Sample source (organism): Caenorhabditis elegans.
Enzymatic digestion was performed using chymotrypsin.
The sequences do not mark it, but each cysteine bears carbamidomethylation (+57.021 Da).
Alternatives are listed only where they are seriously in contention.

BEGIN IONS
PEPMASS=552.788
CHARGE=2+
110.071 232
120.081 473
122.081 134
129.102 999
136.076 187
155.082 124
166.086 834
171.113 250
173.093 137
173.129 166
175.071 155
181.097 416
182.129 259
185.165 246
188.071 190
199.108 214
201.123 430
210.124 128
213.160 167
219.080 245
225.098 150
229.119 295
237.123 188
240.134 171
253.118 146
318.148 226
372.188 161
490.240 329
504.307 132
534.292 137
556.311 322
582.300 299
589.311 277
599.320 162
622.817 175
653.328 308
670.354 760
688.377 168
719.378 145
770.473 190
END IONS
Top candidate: AGKDLANPTAF, 80%; or AGKDIANPTAF, 15%
Mass alone cannot separate the I and L versions.
Observed mass: 1103.561 Da
Ions assigned (best match): 166.086 y1; 670.354 b7; 120.081 immonium F; 556.311 b6; 653.328 b7-NH3; 237.123 y2; 240.134 b3-NH3; 372.188 b4